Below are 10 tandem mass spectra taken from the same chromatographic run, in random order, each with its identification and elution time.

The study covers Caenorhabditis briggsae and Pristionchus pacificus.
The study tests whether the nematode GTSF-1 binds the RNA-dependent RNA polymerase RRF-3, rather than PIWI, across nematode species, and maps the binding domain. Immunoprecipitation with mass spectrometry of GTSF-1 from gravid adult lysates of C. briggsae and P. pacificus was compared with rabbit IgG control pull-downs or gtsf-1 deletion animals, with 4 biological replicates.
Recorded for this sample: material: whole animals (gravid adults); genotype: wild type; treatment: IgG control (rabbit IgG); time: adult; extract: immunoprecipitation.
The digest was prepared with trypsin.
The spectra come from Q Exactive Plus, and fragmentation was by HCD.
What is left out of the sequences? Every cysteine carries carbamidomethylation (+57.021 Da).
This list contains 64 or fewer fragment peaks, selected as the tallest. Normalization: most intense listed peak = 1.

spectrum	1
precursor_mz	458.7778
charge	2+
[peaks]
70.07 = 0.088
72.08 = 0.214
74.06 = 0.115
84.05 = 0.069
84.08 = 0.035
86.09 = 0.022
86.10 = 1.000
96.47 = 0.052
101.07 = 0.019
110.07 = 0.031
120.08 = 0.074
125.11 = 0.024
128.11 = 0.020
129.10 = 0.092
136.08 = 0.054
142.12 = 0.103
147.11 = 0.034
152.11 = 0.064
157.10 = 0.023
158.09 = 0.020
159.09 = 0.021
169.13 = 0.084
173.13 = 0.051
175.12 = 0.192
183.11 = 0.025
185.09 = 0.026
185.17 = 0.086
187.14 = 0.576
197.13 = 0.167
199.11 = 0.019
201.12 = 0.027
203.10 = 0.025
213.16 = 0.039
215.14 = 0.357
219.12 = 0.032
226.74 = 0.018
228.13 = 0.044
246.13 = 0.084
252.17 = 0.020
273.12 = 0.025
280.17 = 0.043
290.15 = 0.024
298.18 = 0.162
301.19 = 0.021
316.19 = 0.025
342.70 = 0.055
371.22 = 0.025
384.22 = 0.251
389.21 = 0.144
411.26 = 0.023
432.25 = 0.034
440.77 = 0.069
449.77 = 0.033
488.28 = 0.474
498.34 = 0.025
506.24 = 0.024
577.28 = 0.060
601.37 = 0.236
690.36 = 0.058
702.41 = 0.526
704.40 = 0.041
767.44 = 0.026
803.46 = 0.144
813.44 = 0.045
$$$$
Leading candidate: LTTIVVDR
Posterior probability: 99%
Annotation:
- V immonium, 72.08
- T immonium, 74.06
- L/I immonium, 86.10
- y1-NH3+, 158.09
- y1+, 175.12
- TT-H2O internal, 185.09
- IV-CO internal, 185.17
- a2+, 187.14
- b2-H2O+, 197.13
- TT internal, 203.10
- IV internal, 213.16
- b2+, 215.14
- y2-NH3+, 273.12
- y2+, 290.15
- b3-H2O+, 298.18
- y5++, 301.19
- b3+, 316.19
- y6-H2O++, 342.70
- y3+, 389.21
- b4-H2O+, 411.26
- parent-H2O++, 449.77
- y4+, 488.28
- y5+, 601.37
- y6+, 702.41
- y7+, 803.46
Elution time: 52.0 minutes

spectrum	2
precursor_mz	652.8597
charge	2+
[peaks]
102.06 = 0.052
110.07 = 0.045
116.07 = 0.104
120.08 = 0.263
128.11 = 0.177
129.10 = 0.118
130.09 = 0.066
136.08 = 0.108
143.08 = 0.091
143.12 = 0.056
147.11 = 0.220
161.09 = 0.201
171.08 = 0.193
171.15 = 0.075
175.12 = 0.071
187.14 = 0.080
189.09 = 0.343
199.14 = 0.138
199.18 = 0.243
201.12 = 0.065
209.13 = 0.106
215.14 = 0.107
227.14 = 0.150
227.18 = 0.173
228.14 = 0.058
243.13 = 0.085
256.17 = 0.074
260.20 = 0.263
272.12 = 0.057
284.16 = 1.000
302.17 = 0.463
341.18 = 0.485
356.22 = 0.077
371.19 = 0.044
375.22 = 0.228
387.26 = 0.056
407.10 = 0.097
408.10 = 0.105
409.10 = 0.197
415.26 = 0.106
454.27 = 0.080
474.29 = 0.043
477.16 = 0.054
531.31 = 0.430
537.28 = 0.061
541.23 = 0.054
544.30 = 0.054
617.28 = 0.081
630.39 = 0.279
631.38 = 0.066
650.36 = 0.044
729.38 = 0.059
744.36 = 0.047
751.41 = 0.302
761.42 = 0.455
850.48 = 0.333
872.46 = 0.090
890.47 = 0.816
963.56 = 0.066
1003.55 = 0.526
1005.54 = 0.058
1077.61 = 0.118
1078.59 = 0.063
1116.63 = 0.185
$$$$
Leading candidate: STLLEMVGVDIK
Posterior probability: 99%
Annotation:
- E immonium, 102.06
- y1-H2O+, 129.10
- y1-NH3+, 130.09
- y1+, 147.11
- a2+, 161.09
- b2-H2O+, 171.08
- TL-CO internal, 187.14
- b2+, 189.09
- LL-CO internal, 199.18
- TL internal, 215.14
- LL internal, 227.18
- LE internal, 243.13
- VGV internal, 256.17
- y2+, 260.20
- GVD internal, 272.12
- b3-H2O+, 284.16
- b3+, 302.17
- LLE internal, 356.22
- VGVD internal, 371.19
- y3+, 375.22
- a4+, 387.26
- b4+, 415.26
- y4+, 474.29
- y5+, 531.31
- b5+, 544.30
- y6+, 630.39
- y7+, 761.42
- y8-H2O+, 872.46
- y8+, 890.47
- y9+, 1003.55
- y10+, 1116.63
Elution time: 88.5 minutes

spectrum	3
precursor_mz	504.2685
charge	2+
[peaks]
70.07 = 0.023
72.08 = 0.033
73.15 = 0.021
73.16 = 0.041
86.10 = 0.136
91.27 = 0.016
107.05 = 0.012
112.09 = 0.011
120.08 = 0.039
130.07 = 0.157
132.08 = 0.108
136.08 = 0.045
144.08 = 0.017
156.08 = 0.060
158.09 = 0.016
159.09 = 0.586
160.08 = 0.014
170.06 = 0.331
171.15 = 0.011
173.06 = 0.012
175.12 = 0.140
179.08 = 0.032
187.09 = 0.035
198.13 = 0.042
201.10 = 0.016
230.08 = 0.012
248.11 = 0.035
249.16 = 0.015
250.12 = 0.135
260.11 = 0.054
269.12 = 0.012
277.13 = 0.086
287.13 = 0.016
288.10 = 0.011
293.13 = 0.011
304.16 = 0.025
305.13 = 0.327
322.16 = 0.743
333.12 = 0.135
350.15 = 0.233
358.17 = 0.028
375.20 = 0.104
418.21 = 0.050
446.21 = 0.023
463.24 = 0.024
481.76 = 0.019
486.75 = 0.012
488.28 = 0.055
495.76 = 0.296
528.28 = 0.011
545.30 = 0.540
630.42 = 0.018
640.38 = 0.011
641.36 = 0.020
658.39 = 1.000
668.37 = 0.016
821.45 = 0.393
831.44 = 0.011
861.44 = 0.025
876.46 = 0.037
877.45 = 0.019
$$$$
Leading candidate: WYLGLAER
Posterior probability: 99%
Annotation:
- L/I immonium, 86.10
- R-NH3 immonium, 112.09
- Y immonium, 136.08
- y1-NH3+, 158.09
- W immonium, 159.09
- y1+, 175.12
- y2-NH3+, 287.13
- y2+, 304.16
- a2+, 322.16
- b2+, 350.15
- y3-NH3+, 358.17
- y3+, 375.20
- b3+, 463.24
- y4+, 488.28
- parent-NH3++, 495.76
- y5-NH3+, 528.28
- y5+, 545.30
- y6-H2O+, 640.38
- y6-NH3+, 641.36
- y6+, 658.39
- y7+, 821.45
Elution time: 79.7 minutes

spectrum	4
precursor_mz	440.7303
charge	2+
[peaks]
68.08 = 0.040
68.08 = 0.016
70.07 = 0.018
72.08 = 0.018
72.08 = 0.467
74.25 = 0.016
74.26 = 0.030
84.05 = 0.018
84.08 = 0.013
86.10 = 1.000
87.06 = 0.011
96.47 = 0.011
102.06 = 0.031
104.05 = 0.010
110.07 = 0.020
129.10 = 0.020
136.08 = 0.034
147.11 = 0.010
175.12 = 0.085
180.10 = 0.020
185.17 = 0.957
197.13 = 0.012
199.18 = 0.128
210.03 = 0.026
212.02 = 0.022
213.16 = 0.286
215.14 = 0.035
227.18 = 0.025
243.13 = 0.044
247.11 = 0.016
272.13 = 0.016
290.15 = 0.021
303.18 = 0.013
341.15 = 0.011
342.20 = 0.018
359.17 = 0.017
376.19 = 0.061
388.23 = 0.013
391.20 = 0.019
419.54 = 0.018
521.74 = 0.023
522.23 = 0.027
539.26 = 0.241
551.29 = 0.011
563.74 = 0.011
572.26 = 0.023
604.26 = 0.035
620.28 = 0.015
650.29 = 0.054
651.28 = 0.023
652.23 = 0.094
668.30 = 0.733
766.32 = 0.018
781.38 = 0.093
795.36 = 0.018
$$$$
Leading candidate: VIEYSNR
Posterior probability: 98%
Annotation:
- V immonium, 72.08
- E-H2O immonium, 84.05
- L/I immonium, 86.10
- N immonium, 87.06
- E immonium, 102.06
- Y immonium, 136.08
- y1+, 175.12
- a2+, 185.17
- b2+, 213.16
- IE-CO internal, 215.14
- IE internal, 243.13
- y2-NH3+, 272.13
- b3+, 342.20
- y3-NH3+, 359.17
- y3+, 376.19
- y6++, 391.20
- y4-NH3+, 522.23
- y4+, 539.26
- y5-H2O+, 650.29
- y5+, 668.30
- y6+, 781.38
Elution time: 26.5 minutes

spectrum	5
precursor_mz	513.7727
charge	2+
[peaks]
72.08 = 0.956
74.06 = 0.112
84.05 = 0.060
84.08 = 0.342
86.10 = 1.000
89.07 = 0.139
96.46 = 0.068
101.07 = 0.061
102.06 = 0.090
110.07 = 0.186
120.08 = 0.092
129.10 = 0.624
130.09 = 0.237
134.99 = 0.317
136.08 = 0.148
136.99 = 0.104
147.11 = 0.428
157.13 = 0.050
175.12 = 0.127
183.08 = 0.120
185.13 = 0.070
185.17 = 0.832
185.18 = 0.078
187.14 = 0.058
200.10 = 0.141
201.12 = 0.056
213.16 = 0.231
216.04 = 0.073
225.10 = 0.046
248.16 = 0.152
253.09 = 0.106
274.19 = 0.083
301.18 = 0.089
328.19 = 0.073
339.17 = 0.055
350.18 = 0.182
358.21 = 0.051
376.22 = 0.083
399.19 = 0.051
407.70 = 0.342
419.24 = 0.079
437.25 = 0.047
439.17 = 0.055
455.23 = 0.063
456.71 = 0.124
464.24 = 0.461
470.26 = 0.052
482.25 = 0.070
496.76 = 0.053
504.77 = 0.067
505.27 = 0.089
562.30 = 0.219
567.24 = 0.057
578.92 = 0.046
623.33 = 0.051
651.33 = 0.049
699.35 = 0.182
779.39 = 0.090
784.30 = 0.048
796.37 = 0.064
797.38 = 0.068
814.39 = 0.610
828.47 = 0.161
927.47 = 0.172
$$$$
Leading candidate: VLDHWQTK
Posterior probability: 99%
Annotation:
- V immonium, 72.08
- T immonium, 74.06
- Q-NH3 immonium, 84.05
- K-NH3 immonium, 84.08
- L/I immonium, 86.10
- Q immonium, 101.07
- H immonium, 110.07
- y1-H2O+, 129.10
- y1-NH3+, 130.09
- y1+, 147.11
- a2+, 185.17
- b2+, 213.16
- DH-CO internal, 225.10
- y2+, 248.16
- DH internal, 253.09
- b3+, 328.19
- y5++, 350.18
- y3-H2O+, 358.21
- y3+, 376.22
- y6++, 407.70
- DHW internal, 439.17
- y7-H2O++, 455.23
- y7++, 464.24
- parent-H2O++, 504.77
- y4+, 562.30
- a5+, 623.33
- b5+, 651.33
- y5+, 699.35
- b6+, 779.39
- y6-H2O+, 796.37
- y6+, 814.39
- y7+, 927.47
Elution time: 35.4 minutes

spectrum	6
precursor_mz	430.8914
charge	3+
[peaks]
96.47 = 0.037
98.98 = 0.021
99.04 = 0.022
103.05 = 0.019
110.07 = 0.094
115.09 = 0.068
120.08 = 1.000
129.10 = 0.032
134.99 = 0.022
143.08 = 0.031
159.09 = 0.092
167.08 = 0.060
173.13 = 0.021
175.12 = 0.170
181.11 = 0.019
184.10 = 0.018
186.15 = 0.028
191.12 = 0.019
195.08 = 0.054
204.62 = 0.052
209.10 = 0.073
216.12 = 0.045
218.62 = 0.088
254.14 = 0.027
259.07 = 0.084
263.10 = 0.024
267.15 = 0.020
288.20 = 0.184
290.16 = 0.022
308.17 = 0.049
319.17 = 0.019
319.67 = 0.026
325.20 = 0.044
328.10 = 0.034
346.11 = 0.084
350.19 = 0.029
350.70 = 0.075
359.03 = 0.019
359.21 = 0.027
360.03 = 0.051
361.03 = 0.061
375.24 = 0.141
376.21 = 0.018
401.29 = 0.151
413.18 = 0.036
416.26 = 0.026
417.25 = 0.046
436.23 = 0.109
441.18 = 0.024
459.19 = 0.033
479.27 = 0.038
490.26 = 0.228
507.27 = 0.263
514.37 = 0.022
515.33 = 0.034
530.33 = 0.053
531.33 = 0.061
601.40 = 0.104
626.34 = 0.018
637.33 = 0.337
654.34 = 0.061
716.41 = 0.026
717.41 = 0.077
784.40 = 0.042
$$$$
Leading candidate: HAVQAFFDSLR
Posterior probability: 99%
Annotation:
- H immonium, 110.07
- F immonium, 120.08
- y1+, 175.12
- a2+, 181.11
- b2+, 209.10
- b4++, 218.62
- b5++, 254.14
- FD internal, 263.10
- y2+, 288.20
- b3-H2O+, 290.16
- b3+, 308.17
- y5++, 319.17
- y3+, 375.24
- b4+, 436.23
- a5+, 479.27
- y4+, 490.26
- b5+, 507.27
- a6+, 626.34
- y5+, 637.33
- b6+, 654.34
- y6+, 784.40
Elution time: 76.3 minutes

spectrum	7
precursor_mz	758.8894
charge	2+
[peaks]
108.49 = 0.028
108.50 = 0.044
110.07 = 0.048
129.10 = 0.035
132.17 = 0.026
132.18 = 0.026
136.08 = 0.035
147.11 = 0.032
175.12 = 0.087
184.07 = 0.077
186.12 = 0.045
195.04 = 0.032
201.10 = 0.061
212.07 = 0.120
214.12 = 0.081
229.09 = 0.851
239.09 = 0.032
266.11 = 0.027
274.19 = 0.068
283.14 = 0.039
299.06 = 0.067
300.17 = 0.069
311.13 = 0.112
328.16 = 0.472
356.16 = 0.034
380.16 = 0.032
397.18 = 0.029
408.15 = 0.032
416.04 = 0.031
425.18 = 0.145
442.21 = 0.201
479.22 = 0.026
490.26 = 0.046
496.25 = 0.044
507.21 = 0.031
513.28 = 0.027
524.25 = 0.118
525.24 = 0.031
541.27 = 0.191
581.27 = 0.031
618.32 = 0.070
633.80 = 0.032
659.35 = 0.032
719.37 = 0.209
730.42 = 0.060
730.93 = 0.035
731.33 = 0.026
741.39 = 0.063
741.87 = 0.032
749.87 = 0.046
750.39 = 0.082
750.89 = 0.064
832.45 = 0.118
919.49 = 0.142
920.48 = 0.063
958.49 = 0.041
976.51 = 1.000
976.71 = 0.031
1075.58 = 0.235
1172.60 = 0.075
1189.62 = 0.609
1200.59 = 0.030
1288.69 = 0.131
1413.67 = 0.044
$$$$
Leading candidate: NNVNVGSLTQSEVR
Posterior probability: 99%
Annotation:
- y1+, 175.12
- NV-CO internal, 186.12
- a2+, 201.10
- b2-NH3+, 212.07
- NV internal, 214.12
- b2+, 229.09
- y2+, 274.19
- a3+, 300.17
- b3-NH3+, 311.13
- b3+, 328.16
- b4-NH3+, 425.18
- b4+, 442.21
- y4+, 490.26
- a5+, 513.28
- b5-NH3+, 524.25
- b5+, 541.27
- b6-NH3+, 581.27
- y5+, 618.32
- y6+, 719.37
- y7+, 832.45
- y8+, 919.49
- y9-H2O+, 958.49
- y9+, 976.51
- y10+, 1075.58
- y11-NH3+, 1172.60
- y11+, 1189.62
- y12+, 1288.69
Elution time: 57.6 minutes

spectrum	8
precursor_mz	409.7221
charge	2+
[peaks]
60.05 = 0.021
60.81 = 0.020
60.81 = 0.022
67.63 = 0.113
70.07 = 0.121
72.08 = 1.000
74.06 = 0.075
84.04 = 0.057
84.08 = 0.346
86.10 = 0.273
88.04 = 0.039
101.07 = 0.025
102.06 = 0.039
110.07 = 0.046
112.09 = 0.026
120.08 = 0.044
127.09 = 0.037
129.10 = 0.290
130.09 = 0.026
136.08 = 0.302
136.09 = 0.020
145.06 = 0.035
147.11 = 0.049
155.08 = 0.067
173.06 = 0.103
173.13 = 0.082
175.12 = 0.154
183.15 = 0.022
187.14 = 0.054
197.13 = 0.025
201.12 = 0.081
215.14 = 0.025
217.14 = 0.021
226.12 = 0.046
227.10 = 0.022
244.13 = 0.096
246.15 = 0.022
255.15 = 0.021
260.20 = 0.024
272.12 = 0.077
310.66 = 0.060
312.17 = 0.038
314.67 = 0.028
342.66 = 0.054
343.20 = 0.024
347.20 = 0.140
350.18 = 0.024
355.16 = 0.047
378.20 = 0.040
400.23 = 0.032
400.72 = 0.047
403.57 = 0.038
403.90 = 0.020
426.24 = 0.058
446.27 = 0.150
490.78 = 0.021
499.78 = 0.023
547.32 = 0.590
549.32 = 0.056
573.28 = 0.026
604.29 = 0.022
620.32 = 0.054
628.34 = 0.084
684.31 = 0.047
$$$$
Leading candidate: DGVTVTAR
Posterior probability: 99%
Annotation:
- V immonium, 72.08
- T immonium, 74.06
- a1+, 88.04
- R-NH3 immonium, 112.09
- a2+, 145.06
- b2+, 173.06
- VT-CO internal, 173.13
- y1+, 175.12
- VT internal, 201.12
- a3+, 244.13
- y2+, 246.15
- b3+, 272.12
- y7-H2O++, 343.20
- y3+, 347.20
- b4-H2O+, 355.16
- parent-H2O++, 400.72
- y4+, 446.27
- y5+, 547.32
- b6+, 573.28
Elution time: 27.3 minutes

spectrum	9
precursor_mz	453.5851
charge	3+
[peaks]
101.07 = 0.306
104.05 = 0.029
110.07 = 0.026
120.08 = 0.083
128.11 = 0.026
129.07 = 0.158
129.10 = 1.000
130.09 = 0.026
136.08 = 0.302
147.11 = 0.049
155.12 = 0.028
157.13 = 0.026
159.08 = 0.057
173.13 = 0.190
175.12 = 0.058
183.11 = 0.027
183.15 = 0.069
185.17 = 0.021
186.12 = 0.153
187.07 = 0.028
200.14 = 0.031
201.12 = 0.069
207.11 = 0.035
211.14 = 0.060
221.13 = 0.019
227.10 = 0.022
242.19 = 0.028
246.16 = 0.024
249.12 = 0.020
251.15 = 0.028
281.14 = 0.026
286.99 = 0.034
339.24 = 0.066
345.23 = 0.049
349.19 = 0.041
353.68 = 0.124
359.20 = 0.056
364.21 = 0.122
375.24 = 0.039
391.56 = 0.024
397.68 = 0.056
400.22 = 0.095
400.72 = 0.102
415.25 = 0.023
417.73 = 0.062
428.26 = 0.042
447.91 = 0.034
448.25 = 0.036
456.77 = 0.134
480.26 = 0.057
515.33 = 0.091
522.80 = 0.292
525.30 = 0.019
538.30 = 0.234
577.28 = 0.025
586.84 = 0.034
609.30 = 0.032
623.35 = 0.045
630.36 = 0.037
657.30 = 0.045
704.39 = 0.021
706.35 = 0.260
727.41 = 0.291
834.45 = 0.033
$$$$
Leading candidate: DAKPLKPEFASR
Posterior probability: 99%
Annotation:
- F immonium, 120.08
- a2+, 159.08
- y1+, 175.12
- b2+, 187.07
- KPL internal, 339.24
- y6++, 353.68
- y10+++, 391.56
- y11+++, 415.25
- y7++, 417.73
- parent-NH3+++, 447.91
- parent-NH3+++ M+1, 448.25
- y4+, 480.26
- y9++, 522.80
- b5+, 525.30
- y10++, 586.84
- y5+, 609.30
- y6+, 706.35
- y7+, 834.45
Elution time: 36.7 minutes

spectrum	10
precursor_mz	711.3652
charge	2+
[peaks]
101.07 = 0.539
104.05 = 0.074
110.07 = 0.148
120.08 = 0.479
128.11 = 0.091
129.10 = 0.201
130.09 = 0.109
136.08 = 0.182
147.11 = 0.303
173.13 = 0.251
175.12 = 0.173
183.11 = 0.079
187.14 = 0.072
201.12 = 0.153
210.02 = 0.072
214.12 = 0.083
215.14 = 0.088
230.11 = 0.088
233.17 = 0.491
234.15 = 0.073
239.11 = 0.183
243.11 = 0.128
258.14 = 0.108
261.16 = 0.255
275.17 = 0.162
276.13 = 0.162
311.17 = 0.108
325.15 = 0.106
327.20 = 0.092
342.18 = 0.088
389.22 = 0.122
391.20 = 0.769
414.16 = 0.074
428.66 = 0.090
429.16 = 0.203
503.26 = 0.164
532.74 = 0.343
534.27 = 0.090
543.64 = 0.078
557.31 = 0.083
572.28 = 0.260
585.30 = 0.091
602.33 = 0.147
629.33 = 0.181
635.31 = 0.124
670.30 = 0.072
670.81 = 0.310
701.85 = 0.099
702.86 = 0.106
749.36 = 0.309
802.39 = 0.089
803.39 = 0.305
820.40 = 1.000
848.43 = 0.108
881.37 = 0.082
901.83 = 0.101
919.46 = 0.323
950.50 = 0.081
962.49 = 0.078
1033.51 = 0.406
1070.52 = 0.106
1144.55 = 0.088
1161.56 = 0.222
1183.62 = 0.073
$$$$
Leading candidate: LFQNVANTCVQK
Posterior probability: 99%
Annotation:
- Q immonium, 101.07
- F immonium, 120.08
- y1-H2O+, 129.10
- y1-NH3+, 130.09
- y1+, 147.11
- NV internal, 214.12
- a2+, 233.17
- QN internal, 243.11
- y2-NH3+, 258.14
- b2+, 261.16
- y2+, 275.17
- FQ internal, 276.13
- QNV internal, 342.18
- b3+, 389.22
- b4+, 503.26
- y4+, 534.27
- y10-H2O++, 572.28
- b5-NH3+, 585.30
- b5+, 602.33
- y5+, 635.31
- y6+, 749.36
- y7-H2O+, 802.39
- y7+, 820.40
- y8+, 919.46
- y9+, 1033.51
- y10-NH3+, 1144.55
- y10+, 1161.56
Elution time: 54.7 minutes